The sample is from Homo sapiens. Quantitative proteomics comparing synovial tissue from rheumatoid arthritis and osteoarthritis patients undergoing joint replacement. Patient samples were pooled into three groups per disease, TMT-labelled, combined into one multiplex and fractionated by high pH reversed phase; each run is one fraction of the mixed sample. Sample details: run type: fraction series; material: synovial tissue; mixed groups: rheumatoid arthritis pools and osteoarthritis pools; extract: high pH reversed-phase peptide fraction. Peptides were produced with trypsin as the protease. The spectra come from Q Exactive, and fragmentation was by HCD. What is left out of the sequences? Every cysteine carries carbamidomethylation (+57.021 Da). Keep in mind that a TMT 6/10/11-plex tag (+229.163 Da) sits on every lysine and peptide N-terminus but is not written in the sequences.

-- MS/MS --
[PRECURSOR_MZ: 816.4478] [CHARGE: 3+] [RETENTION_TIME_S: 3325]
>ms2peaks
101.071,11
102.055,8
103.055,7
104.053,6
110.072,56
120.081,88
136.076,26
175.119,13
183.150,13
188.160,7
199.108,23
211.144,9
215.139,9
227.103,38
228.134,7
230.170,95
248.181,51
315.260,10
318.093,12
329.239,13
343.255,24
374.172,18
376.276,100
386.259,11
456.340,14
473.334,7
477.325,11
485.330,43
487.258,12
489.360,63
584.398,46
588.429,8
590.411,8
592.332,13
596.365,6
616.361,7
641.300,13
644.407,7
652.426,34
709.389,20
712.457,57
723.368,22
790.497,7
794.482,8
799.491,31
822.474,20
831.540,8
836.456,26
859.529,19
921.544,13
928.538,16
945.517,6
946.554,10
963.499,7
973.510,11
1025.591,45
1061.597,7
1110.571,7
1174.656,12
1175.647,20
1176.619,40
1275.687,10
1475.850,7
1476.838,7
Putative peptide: VGVVQFSN[+0.9840]DVFPEFYLK
Certainty: 98%
Chemical formula: C112[13C]8H177N21[15N]2O31; Share of listed intensity explained: 63%; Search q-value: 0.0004; Protein: Collagen alpha-3(VI) chain (COL6A3, P12111); Order not fixed by the main ion series: none
Fragment ions:
y1 376.28
y2 489.36
y3 652.43
y4 799.49
y5 928.54
y6 1025.59
b1 329.24
b2 386.26
b3 485.33
b4 584.40
b5 712.46
b6 859.53
b7 946.55
b8 1061.60
b9 1176.62
b10 1275.69
internal PE-28 199.11
internal PE 227.10
internal VQ 228.13
internal SN[+0.9840]D 318.09
internal FPE 374.17
Imm-Q 101.07
Imm-E 102.06
Imm-F 120.08
Imm-Y 136.08
tag ion 230.17